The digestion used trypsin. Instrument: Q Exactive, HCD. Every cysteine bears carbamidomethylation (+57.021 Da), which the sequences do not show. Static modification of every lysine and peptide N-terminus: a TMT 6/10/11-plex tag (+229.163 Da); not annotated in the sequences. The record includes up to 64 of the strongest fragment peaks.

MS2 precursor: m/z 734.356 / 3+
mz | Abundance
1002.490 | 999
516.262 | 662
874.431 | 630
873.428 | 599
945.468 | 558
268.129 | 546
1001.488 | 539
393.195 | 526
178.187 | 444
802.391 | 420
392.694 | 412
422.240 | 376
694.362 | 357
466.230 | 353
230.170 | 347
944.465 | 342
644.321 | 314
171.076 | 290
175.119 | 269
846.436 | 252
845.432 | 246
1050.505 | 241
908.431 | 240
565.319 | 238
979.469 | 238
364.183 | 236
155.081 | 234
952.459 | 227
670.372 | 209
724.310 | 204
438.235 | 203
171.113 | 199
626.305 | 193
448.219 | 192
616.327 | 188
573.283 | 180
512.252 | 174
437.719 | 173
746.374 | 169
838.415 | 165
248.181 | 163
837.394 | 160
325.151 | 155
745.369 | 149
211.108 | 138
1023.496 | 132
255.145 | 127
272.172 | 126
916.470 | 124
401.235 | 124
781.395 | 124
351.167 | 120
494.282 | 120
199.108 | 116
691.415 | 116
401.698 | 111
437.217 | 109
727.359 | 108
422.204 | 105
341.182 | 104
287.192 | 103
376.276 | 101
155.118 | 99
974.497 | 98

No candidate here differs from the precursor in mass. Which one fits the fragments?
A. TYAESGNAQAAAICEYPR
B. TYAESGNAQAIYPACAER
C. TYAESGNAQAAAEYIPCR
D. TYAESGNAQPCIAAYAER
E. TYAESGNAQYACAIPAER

A, which is TYAESGNAQAAAICEYPR. The number of matched b and y ions is 14 for A, 10 for B, 12 for C, 9 for D and 9 for E.

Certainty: 0.99
Fragment ions: 175.119 y1+; 272.172 y2+; 724.310 y5+; 837.394 y6+; 908.431 y7+; 979.469 y8+; 1050.505 y9+; 494.282 b2+; 565.319 b3+; 694.362 b4+; 781.395 b5+; 838.415 b6+; 952.459 b7+; 1023.496 b8+; 255.145 y2-NH3+; 230.170 intact tag